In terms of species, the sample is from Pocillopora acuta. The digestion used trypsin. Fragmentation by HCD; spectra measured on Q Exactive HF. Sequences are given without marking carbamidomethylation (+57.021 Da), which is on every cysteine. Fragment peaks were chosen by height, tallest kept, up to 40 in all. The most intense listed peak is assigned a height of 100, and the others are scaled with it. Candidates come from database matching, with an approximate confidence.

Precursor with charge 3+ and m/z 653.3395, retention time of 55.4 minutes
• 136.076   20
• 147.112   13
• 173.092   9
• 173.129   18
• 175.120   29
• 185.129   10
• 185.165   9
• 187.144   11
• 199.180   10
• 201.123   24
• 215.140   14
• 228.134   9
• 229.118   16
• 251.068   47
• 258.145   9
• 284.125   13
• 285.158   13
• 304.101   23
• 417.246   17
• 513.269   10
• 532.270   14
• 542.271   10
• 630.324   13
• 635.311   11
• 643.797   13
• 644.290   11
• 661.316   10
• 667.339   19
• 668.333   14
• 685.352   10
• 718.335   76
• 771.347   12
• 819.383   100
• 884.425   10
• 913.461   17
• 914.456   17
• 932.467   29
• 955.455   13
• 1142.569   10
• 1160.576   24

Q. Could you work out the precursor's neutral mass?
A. 1956.997 Da, i.e. (m/z − 1.00728) × 3.

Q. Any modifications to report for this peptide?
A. No, none.

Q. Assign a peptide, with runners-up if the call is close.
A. EATVGNLIDLLTGEDLER 0.99

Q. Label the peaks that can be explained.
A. y1 at 175.120, y3 at 417.246, y4 at 532.270, y5 at 661.316, y6 at 718.335, y7 at 819.383, y8 at 932.467, y10 at 1160.576, b7 at 685.352, b9 at 913.461, y5-NH3 at 644.290, y8-H2O at 914.456, y10-H2O at 1142.569, b3-H2O at 284.125, b7-H2O at 667.339, a2 at 173.092, internal TV-CO at 173.129, internal LT-CO at 187.144, internal TV at 201.123, internal LT at 215.140, internal NL at 228.134, internal ID at 229.118, internal TVG at 258.145, internal GNL at 285.158

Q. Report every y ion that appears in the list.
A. y1, y3, y4, y5, y6, y7, y8 and y10.

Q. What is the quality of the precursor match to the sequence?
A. Calculation gives m/z 653.3407, hence an error of -1.9 ppm.

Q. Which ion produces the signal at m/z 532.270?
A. The ion y4 accounts for m/z 532.270: the last 4 residues (DLER), charge 1+.

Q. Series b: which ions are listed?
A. b7 and b9.